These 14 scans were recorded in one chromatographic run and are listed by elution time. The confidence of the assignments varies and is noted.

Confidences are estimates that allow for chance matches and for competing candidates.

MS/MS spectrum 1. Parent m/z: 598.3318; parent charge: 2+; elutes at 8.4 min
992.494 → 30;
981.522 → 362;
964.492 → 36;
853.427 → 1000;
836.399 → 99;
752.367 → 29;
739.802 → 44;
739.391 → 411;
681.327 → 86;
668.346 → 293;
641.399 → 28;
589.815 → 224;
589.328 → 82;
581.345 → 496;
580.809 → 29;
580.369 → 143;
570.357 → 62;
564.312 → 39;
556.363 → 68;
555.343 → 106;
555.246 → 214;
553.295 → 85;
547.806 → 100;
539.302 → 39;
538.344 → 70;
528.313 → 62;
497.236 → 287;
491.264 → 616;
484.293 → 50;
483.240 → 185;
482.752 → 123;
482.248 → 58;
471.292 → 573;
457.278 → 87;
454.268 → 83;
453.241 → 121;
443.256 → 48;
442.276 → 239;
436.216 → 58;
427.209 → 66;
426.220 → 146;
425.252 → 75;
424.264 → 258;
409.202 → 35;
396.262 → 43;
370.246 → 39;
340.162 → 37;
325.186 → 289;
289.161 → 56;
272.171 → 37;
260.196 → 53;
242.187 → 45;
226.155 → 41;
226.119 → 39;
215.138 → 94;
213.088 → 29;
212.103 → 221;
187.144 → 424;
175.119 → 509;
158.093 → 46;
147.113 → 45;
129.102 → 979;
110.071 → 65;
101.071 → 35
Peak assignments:
110.071 imm(H)
158.093 y1-NH3
175.119 y1
187.144 a2
215.138 b2
242.187 internal LK
289.161 y2
426.220 y3
457.278 b4
482.752 y8-NH3++
491.264 y8++
528.313 b5
547.806 y9++
589.328 p-H2O++
589.815 p-NH3++
641.399 b6
668.346 y5
739.391 y6
836.399 y7-NH3
853.427 y7
964.492 y8-NH3
981.522 y8
Best candidate: TLKNAIEHNR, 99%
Calculated monoisotopic mass: 1194.6469 Da; Precursor mass error: +1.8 ppm; Species: Akkermansia muciniphila; Stretches of unproven order: none

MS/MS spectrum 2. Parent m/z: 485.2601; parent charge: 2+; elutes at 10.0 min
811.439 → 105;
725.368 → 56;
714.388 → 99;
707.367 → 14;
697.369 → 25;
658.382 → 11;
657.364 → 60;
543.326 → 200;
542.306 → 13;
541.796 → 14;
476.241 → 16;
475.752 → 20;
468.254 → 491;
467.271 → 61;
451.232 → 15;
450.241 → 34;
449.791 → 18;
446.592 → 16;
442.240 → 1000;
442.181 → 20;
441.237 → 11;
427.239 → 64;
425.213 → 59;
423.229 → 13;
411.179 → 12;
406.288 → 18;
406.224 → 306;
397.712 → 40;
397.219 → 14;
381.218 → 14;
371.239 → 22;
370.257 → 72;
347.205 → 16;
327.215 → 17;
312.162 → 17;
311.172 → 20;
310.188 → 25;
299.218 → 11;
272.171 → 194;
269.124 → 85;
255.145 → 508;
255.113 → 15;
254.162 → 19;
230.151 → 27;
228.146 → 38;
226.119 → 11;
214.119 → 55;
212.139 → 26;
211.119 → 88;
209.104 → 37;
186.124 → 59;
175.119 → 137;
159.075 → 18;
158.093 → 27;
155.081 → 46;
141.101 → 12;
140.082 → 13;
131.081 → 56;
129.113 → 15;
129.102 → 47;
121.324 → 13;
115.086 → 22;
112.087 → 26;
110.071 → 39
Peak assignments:
112.087 imm(R-NH3)
129.113 imm(R)
131.081 a2
158.093 y1-NH3
159.075 b2
175.119 y1
226.119 internal APG
228.146 y2-H2O
269.124 internal PGN
272.171 y5++
311.172 internal NPV
347.205 y3
397.219 y8-H2O++
397.712 y8-NH3++
406.224 y8++
543.326 y5
657.364 y6
697.369 y7-NH3
714.388 y7
811.439 y8
Best candidate: SAPGNPVTAR, 99%
Calculated monoisotopic mass: 968.5039 Da; Precursor mass error: +1.8 ppm; Species: Akkermansia muciniphila; Stretches of unproven order: S1-A2, P6-V7, T8-A9

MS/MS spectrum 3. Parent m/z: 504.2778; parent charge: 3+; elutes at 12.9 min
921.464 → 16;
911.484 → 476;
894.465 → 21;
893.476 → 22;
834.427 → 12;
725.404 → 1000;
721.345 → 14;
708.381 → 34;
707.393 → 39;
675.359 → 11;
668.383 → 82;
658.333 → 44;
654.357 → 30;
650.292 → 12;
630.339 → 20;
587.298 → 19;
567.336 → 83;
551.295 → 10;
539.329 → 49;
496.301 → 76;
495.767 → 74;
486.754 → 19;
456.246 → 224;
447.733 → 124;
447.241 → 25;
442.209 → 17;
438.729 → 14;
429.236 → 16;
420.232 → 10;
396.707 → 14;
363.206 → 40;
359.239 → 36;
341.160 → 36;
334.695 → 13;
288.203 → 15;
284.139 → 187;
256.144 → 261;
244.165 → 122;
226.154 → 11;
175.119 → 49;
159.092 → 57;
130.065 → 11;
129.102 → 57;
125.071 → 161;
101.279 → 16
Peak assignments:
175.119 y1
363.206 y7++
420.232 b8-H2O++
429.236 b8++
486.754 b9++
539.329 y5
587.298 b5
630.339 a6
654.357 y6
658.333 b6
707.393 y7-H2O
725.404 y7
Best candidate: RAVEMAKADGPLPR, 90%
Calculated monoisotopic mass: 1509.8086 Da; Precursor mass error: +2.0 ppm; Species: Akkermansia muciniphila; Stretches of unproven order: R1-M5, G10-P13

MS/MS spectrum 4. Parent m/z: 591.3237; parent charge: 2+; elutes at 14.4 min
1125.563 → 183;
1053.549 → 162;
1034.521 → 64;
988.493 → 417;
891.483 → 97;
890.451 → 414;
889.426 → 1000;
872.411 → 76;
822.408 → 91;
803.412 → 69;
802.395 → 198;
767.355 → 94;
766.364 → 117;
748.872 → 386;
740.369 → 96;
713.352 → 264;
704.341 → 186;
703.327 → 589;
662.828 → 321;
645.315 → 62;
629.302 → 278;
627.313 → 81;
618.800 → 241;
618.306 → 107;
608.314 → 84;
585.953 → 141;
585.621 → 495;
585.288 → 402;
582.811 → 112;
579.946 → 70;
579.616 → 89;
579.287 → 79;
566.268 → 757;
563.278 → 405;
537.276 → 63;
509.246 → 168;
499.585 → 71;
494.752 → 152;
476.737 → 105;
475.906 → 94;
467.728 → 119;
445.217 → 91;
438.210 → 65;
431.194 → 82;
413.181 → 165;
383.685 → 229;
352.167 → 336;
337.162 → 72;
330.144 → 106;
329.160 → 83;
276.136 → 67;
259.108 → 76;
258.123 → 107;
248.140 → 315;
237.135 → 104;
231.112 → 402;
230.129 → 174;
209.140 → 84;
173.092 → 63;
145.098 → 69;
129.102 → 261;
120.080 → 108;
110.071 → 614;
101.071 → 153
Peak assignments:
129.102 y1-H2O
582.811 p-NH3++
1053.549 y9
Best candidate: KYSVLVESEK, 60%
Looks chimeric with: QFATAQHVSVHGYNGR [z=3] - b2 276.136, y4 509.246, y5 566.268, y6 703.327, y7 802.395, y8 889.426, y9 988.493

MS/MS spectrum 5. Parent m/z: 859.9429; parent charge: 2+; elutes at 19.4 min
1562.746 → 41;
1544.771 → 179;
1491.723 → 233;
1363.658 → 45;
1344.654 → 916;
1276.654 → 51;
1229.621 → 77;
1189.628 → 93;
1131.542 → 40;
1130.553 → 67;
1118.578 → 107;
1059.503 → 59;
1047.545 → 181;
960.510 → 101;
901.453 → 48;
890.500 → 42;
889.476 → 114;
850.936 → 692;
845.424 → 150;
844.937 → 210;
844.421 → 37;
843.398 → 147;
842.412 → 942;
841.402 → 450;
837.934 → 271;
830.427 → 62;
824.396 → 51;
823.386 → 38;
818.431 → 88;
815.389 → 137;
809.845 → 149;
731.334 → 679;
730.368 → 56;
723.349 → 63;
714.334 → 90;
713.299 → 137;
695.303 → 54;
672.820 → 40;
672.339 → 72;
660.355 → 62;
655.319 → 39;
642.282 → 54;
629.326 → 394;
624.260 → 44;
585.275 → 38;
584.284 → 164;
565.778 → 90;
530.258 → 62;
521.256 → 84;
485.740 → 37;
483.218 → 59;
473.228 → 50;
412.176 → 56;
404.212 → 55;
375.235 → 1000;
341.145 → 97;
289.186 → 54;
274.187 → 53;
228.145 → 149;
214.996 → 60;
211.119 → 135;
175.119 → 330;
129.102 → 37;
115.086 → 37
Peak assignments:
175.119 y1
211.119 b2-NH3
228.145 b2
274.187 y2
375.235 y3
473.228 y4-NH3
485.740 b12-H2O++
521.256 b13-H2O++
530.258 b6
565.778 b14++
584.284 b7-NH3
655.319 b8-NH3
660.355 y6
672.339 b8
672.820 b16++
714.334 b17-H2O++
723.349 b17++
818.431 y8
830.427 b10
850.936 p-H2O++
889.476 y9
901.453 b11
960.510 y10
1047.545 y11
1059.503 b13
1118.578 y12
1130.553 b14
1189.628 y13
1229.621 b15
1276.654 y14
1344.654 b16
1363.658 y15
1491.723 y17
1544.771 b18
Best candidate: ARGASSAASAASAAVDTVR, 99%
Calculated monoisotopic mass: 1717.8707 Da; Precursor mass error: +0.3 ppm; Species: Akkermansia muciniphila; Stretches of unproven order: A1-R2, G3-A4, S12-A13

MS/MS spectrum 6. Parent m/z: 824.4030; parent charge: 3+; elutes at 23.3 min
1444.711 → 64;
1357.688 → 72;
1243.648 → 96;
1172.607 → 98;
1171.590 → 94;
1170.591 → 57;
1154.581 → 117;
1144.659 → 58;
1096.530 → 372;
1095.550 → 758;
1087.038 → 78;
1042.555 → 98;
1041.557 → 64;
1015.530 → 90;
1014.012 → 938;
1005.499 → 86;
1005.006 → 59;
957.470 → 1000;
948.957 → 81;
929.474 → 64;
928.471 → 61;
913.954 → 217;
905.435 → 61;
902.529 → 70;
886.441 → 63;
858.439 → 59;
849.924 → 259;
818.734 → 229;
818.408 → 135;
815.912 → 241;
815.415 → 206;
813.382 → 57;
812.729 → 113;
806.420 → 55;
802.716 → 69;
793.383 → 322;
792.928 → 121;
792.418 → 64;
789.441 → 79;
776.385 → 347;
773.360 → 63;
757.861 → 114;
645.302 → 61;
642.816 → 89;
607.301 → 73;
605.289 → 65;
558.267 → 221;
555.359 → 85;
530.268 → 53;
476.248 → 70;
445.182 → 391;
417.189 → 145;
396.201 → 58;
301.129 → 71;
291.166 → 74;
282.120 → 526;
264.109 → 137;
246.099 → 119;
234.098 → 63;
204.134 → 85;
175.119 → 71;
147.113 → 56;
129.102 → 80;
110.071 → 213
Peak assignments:
110.071 imm(H)
175.119 y1
264.109 b3-H2O
282.120 b3
301.129 internal HY
417.189 a4
445.182 b4
558.267 b5
607.301 y10++
642.816 y11++
645.302 b6
757.861 y13++
773.360 b7
776.385 y20+++
793.383 y14++
818.734 p-NH3+++
849.924 y15++
886.441 b8
905.435 y16-NH3++
913.954 y16++
929.474 y8-H2O
957.470 b9
1005.006 y18-H2O++
1005.499 y18-NH3++
1014.012 y18++
1087.038 y19-NH3++
1095.550 y19++
Best candidate: GSHYLSQLATEAHEESRETVAR, 99%
Calculated monoisotopic mass: 2470.1837 Da; Precursor mass error: +1.4 ppm; Species: Akkermansia muciniphila; Stretches of unproven order: G1-S2, T10-E11, H13-A21

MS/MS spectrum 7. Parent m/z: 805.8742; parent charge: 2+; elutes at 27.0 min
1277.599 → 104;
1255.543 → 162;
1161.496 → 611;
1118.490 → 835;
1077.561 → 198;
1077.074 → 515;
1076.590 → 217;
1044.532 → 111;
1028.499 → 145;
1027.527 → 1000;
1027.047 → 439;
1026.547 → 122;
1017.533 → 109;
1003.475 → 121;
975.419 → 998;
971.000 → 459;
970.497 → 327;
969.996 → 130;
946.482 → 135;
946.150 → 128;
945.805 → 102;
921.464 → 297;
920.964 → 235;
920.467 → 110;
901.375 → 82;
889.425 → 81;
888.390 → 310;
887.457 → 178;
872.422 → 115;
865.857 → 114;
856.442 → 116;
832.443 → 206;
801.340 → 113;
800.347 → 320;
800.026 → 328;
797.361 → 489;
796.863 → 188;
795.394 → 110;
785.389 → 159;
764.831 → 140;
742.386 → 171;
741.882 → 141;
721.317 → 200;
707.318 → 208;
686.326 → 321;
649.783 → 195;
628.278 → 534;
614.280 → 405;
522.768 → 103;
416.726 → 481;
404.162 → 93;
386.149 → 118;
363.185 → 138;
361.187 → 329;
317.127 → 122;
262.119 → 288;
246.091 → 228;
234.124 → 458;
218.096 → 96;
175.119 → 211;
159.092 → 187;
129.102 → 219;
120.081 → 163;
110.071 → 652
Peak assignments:
175.119 y1
218.096 a2
246.091 b2
317.127 b3
363.185 y3
386.149 b4-H2O
404.162 b4
416.726 y7++
522.768 y9++
796.863 p-H2O++
797.361 p-NH3++
832.443 y7
1044.532 y9
1277.599 y11-NH3
Best candidate: NMASYPDALREMGR, 99%
Calculated monoisotopic mass: 1609.7341 Da; Precursor mass error: -0.2 ppm; Species: Akkermansia muciniphila; Stretches of unproven order: N1-M2, P6-D7, A8-E11, M12-G13
Looks chimeric with: SGRGQEGLSMDHWSSDSYFNR [z=3] - y5 686.326, b8 785.389, b9 872.422, y7 888.390, y8 975.419, b11 1118.490, y9 1161.496, b12 1255.543

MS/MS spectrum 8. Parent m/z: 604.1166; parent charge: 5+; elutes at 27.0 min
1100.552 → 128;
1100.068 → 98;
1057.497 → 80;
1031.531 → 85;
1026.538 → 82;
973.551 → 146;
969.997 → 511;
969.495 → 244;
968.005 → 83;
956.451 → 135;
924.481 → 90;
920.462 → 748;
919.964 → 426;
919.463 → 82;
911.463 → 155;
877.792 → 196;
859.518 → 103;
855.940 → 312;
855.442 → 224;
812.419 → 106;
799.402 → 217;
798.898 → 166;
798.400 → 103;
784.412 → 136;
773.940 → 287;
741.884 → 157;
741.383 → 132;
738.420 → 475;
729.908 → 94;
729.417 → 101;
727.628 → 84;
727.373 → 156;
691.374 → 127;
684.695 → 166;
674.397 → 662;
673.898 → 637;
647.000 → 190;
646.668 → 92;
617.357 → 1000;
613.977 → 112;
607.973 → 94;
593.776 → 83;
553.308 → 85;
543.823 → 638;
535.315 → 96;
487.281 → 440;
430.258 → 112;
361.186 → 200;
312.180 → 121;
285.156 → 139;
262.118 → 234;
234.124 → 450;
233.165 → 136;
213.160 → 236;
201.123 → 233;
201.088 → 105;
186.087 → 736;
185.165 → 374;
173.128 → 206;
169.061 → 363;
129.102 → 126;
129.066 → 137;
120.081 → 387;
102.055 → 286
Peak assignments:
102.055 imm(E)
120.081 imm(F)
129.102 y1-H2O
169.061 b2-NH3
173.128 internal VT-CO
186.087 b2
201.088 internal EA
201.123 internal VT
285.156 b3
430.258 y8++
487.281 y9++
535.315 y10-NH3++
543.823 y10++
617.357 y11++
673.898 y12++
674.397 y6
729.417 y13-H2O++
729.908 y13-NH3++
738.420 y13++
773.940 y14++
812.419 y22+++
859.518 y8
877.792 y24+++
911.463 y25+++
924.481 y17++
968.005 y18++
973.551 y9
1100.068 y20++
Best candidate: GQVTPVHVYTSGDEAELFLNGKSQGVRK, 99%
Calculated monoisotopic mass: 3015.5414 Da; Precursor mass error: +1.7 ppm; Species: Akkermansia muciniphila; Stretches of unproven order: G1-Q2, P5-V6, H7-V8, Y9-T10, G12-E14, G21-K22, S23-K28

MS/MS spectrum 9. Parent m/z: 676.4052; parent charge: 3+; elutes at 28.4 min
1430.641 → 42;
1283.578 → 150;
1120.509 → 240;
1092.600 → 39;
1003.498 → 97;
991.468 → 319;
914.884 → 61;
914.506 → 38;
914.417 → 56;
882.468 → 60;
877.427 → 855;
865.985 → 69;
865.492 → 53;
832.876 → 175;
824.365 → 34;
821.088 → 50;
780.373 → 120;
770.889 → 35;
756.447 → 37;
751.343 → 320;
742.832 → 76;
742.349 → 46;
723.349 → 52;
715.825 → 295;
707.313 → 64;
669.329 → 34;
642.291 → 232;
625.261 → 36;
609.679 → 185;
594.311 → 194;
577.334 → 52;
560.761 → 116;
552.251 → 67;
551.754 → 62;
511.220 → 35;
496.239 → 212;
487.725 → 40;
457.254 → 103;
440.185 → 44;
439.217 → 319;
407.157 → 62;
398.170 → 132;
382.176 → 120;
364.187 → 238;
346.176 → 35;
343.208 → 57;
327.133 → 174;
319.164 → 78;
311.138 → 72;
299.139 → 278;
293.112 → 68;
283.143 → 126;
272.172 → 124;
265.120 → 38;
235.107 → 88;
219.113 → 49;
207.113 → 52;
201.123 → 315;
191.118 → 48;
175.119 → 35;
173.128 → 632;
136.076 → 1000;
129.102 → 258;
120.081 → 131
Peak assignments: none
Best candidate: unassigned
Some peaks fit a peptide that may have been co-isolated: SLYYAFYENPGEHNAPR [z=3] - y1 175.119, b2 201.123, y2 272.172, y3 343.208, b3 364.187, y4 457.254, y5 594.311, y6 723.349, y7 780.373, y8 877.427, y9 991.468, y10 1120.509, y11 1283.578, y12 1430.641

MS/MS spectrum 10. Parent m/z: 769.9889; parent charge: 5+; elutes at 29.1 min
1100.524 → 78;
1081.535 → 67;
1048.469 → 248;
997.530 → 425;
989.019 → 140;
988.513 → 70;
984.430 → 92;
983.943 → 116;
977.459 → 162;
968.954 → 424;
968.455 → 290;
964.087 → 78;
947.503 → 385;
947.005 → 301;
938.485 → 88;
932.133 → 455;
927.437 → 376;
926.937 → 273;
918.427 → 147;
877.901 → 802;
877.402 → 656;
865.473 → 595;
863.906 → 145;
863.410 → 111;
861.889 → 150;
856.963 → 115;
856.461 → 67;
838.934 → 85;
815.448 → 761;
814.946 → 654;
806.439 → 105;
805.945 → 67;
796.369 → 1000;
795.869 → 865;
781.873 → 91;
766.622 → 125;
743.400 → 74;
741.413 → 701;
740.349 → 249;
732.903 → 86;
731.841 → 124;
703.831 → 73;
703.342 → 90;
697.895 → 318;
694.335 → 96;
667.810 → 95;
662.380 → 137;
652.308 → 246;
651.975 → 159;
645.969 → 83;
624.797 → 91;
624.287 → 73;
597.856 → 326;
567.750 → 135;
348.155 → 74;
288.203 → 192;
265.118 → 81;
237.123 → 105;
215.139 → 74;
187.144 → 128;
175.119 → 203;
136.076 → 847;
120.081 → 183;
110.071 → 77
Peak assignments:
110.071 imm(H)
120.081 imm(F)
136.076 imm(Y)
175.119 y1
237.123 internal TY-CO
265.118 internal TY
348.155 internal EFA
567.750 b9++
597.856 y10++
624.287 b10++
651.975 b17+++
652.308 b17+++ M+1
662.380 y11++
667.810 b11++
697.895 y12++
731.841 b13++
732.903 y13-NH3++
741.413 y13++
795.869 b14++
796.369 b6
805.945 y14-H2O++
806.439 y14-NH3++
814.946 y14++
815.448 y14++ M+1
856.461 y15-H2O++
856.963 y15-NH3++
865.473 y15++
877.402 b15++
877.901 b15++ M+1
918.427 b16-NH3++
926.937 b16++
927.437 b16++ M+1
938.485 y16-NH3++
947.005 y16++
947.503 y16++ M+1
968.455 b17-H2O++
968.954 b17-NH3++
977.459 b17++
988.513 y26+++
989.019 y17-NH3++
997.530 y17++
1100.524 b19-H2O++
Best candidate: REFAYESNHLSAGQYVTYTFSAEPSAIRPIRER, 99%
Calculated monoisotopic mass: 3844.8921 Da; Precursor mass error: +4.2 ppm; Species: Akkermansia muciniphila; Stretches of unproven order: R1-E6, N8-H9, A12-G13, P24-E32

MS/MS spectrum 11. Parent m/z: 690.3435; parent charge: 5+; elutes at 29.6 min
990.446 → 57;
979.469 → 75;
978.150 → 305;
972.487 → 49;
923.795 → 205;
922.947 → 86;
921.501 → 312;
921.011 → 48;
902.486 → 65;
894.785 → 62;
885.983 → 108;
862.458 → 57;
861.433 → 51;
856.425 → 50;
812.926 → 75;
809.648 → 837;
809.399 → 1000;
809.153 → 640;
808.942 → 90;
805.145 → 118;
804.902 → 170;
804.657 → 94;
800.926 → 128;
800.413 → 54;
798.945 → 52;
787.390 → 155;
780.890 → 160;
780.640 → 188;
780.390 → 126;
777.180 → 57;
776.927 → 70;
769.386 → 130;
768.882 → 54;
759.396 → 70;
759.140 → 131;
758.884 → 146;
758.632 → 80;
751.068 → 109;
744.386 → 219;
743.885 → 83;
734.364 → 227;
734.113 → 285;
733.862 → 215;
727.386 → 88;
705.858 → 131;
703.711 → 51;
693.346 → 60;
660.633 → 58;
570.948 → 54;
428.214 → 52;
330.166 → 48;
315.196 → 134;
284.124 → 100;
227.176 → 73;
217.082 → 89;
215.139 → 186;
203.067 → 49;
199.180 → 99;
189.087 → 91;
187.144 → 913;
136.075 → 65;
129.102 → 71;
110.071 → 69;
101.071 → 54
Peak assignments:
110.071 imm(H)
136.075 imm(Y)
187.144 a2
215.139 b2
315.196 y5++
330.166 b3
428.214 internal ELNA
570.948 y14+++
705.858 y12++
727.386 y6-NH3
787.390 y13++
894.785 y23+++
923.795 y24+++
Best candidate: TIDSVYSTSLRELNASHYTEAEVHDLRNAR, 90%
Calculated monoisotopic mass: 3446.6815 Da; Precursor mass error: -0.1 ppm; Species: Akkermansia muciniphila; Stretches of unproven order: T1-I2, S4-Y6, T8-S16, T19-D25, L26-R30

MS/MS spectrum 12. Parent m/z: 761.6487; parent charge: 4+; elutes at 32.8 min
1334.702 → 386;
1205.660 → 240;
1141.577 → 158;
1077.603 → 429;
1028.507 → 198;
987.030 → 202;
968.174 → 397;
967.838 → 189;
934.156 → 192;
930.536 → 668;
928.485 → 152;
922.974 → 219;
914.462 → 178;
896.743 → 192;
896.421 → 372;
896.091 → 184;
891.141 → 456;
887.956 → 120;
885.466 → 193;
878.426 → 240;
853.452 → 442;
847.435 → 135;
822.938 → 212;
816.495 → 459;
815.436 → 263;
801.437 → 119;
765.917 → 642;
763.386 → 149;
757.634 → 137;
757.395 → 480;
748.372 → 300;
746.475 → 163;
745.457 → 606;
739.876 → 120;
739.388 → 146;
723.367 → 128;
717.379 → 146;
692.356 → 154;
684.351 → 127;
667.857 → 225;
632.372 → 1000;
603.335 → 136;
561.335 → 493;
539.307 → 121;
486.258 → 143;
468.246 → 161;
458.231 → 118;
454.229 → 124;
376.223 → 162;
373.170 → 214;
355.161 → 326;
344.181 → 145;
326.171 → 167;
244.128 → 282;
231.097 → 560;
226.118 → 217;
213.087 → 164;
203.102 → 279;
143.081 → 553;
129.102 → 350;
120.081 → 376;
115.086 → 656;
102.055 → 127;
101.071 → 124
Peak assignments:
101.071 imm(Q)
102.055 imm(E)
115.086 a2
120.081 imm(F)
129.102 y1-H2O
143.081 b2
203.102 internal TE-CO
213.087 internal TE-H2O
226.118 b3-H2O
231.097 internal TE
244.128 b3
326.171 internal PVE
344.181 internal TEL
355.161 b4-H2O
373.170 b4
376.223 y4
454.229 internal PVEQ
468.246 b5-H2O
486.258 b5
539.307 y11++
561.335 y6
603.335 y12++
632.372 y7
667.857 y13++
745.457 y8
748.372 b14-H2O++
757.395 p-NH3++++
765.917 y15++
815.436 y23+++
816.495 y9
822.938 y16++
853.452 y24+++
891.141 y25+++
914.462 y18-NH3++
922.974 y18++
930.536 y10
934.156 y26+++
967.838 y27+++
968.174 y27+++ M+1
987.030 y19++
1077.603 y11
1205.660 y12
1334.702 y13
Best candidate: AATELNTELQKAENPVEQFNAIAGKTGAK, 99%
Calculated monoisotopic mass: 3042.5622 Da; Precursor mass error: +1.1 ppm; Species: Akkermansia muciniphila; Stretches of unproven order: T7-Q10, A12-E13, P15-V16, G24-K25, T26-K29

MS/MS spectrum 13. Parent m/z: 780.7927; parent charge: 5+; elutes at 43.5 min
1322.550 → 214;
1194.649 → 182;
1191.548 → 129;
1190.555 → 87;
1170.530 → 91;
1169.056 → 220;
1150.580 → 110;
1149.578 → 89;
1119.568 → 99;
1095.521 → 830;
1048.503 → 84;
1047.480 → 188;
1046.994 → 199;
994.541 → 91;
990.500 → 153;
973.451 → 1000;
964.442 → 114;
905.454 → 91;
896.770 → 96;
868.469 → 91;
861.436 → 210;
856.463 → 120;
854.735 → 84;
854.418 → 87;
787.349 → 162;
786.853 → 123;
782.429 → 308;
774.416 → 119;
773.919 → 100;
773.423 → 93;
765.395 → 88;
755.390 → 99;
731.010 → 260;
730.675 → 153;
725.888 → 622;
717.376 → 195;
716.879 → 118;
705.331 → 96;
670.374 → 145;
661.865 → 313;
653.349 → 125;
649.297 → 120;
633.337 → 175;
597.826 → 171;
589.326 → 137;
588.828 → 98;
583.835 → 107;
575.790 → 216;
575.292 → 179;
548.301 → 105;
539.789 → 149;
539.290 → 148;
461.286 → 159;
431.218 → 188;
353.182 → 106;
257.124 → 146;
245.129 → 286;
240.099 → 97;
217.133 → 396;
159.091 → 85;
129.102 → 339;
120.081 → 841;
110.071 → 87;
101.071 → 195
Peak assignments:
101.071 imm(Q)
110.071 imm(H)
120.081 imm(F)
129.102 y1-H2O
159.091 imm(W)
217.133 internal FP-CO
245.129 internal FP
257.124 internal QQ
431.218 y7++
461.286 y3
539.290 b9-H2O++
539.789 b9-NH3++
548.301 b9++
588.828 b10-H2O++
589.326 b10-NH3++
597.826 b10++
633.337 y5
649.297 y17+++
653.349 b11-NH3++
661.865 b11++
716.879 b12-H2O++
717.376 b12-NH3++
725.888 b12++
730.675 y19+++
731.010 y19+++ M+1
755.390 internal PFPYIH
773.423 b13-H2O++
773.919 b13-NH3++
774.416 b13-NH3++ M+1
782.429 b13++
786.853 y14++
787.349 y14++ M+1
861.436 y7
964.442 y8
973.451 y17++
994.541 b8
1046.994 y18++
1095.521 y19++
1169.056 y20++
1194.649 b10
1322.550 y12
Best candidate: KFLKDTFNTVQQIFPFPYIHIGGDECPMGDWKK, 90%
Calculated monoisotopic mass: 3898.9215 Da; Precursor mass error: +1.4 ppm; Species: Akkermansia muciniphila; Stretches of unproven order: K1-N8, P17-I19, H20-I21, G22-E25, P27-M28, G29-D30, W31-K33
Looks chimeric with: TRIDFIEDPCPFSIQSWER [z=3] - y5 705.331, y7 905.454, y9 1149.578, b10 1190.555

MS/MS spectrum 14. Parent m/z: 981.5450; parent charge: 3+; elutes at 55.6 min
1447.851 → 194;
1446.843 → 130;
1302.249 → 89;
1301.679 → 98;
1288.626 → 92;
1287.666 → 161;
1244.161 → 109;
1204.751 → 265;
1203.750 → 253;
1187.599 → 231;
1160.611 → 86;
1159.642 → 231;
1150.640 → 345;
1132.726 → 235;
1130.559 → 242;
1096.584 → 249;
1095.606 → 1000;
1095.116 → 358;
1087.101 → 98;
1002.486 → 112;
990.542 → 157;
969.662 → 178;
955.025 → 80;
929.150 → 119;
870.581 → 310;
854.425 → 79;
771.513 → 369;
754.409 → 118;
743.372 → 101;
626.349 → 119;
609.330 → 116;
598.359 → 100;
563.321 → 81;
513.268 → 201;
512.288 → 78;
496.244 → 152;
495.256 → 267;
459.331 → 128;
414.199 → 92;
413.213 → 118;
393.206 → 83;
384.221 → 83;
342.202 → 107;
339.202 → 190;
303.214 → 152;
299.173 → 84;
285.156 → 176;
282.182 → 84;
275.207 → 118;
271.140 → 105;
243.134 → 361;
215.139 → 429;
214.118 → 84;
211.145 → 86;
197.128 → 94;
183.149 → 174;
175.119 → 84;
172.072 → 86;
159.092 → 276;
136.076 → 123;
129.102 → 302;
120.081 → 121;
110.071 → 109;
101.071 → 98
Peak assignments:
101.071 imm(Q)
120.081 imm(F)
129.102 y1-H2O
136.076 imm(Y)
159.092 imm(W)
172.072 internal NG
183.149 internal PI-CO
211.145 internal PI
214.118 internal VN
215.139 a2
243.134 b2
271.140 internal VNG
275.207 y2
282.182 internal PIA
285.156 internal NGI
299.173 internal GIQ
339.202 internal IQP
342.202 b3
413.213 internal NGIQ
459.331 y4
495.256 b5-H2O
496.244 b5-NH3
513.268 b5
598.359 a6
609.330 b6-NH3
626.349 b6
754.409 b7
771.513 y8
870.581 y9
969.662 y10
1095.116 y21++
1132.726 y11
1150.640 y22-NH3++
1203.750 y12
1204.751 y12 M+1
1446.843 y14
1447.851 y14 M+1
Best candidate: EIVNGIQPIAFENAGWAYVVGAAIAIKK, 90%
Calculated monoisotopic mass: 2941.6066 Da; Precursor mass error: +2.2 ppm; Species: Akkermansia muciniphila; Stretches of unproven order: E1-I2, N4-G5, P8-A14, G15-W16, G21-I24, A25-I26

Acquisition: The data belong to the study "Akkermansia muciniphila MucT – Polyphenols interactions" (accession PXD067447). The sample was obtained from Akkermansia muciniphila ATCC BAA-835. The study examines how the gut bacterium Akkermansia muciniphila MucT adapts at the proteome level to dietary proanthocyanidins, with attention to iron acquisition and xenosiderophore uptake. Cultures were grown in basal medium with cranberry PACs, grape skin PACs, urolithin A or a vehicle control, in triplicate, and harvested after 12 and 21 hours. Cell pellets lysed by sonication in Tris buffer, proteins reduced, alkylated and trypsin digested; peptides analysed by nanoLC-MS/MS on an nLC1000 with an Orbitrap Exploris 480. Experimental condition: strain: MucT (ATCC BAA-835); material: cells; medium: basal medium; treatment: vehicle control; time: 12 h. Proteolysis was carried out with trypsin. The instrument was Orbitrap Exploris 480, and the fragmentation method was HCD.